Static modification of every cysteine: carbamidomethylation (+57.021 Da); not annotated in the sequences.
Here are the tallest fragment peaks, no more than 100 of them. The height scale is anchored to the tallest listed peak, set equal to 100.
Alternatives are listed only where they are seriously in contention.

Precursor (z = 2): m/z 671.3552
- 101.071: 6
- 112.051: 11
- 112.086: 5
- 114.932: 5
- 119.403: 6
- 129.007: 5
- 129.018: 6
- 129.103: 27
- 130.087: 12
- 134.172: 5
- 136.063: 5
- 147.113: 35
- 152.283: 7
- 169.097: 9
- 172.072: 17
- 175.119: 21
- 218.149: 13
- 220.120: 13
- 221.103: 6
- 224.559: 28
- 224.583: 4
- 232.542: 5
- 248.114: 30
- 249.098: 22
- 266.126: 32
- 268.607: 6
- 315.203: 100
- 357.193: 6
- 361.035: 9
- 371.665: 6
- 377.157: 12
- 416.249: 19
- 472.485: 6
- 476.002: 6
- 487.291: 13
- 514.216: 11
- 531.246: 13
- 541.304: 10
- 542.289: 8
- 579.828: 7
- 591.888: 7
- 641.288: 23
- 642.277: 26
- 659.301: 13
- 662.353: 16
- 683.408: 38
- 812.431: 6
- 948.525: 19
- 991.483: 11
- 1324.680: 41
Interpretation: QHQHQPVATPAK
Match probability: 99%
Error: +0.7 ppm
Bonds covered: 9 of 11
Source protein: UPF0743 protein YCR087C-A (YCR087C-A, P37263)
Taxon: Saccharomyces cerevisiae
Measured neutral mass: 1340.696 Da
Stretches of unproven order: Q1-H2, P6-V7
Peak assignments:
ion	m/z
y1	147.113
y2	218.149
y3	315.203
y4	416.249
y5	487.291
y7	683.408
y9	948.525
b2	266.126
b4	531.246
b5	659.301
y1-H2O	129.103
y1-NH3	130.087
b2-H2O	248.114
b2-NH3	249.098
b3-NH3	377.157
b4-NH3	514.216
b5-H2O	641.288
b5-NH3	642.277
a1	101.071
precursor-H2O++	662.353
int. PA	169.097

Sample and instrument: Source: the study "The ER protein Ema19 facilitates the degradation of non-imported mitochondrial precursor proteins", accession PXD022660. The study's record names Chlamydomonas reinhardtii and Saccharomyces cerevisiae. Enzymatic digestion was performed using trypsin. Acquisition instrument: Q Exactive HF. Fragment m/z values are singly charged equivalents where a charge could be assigned, and as recorded otherwise.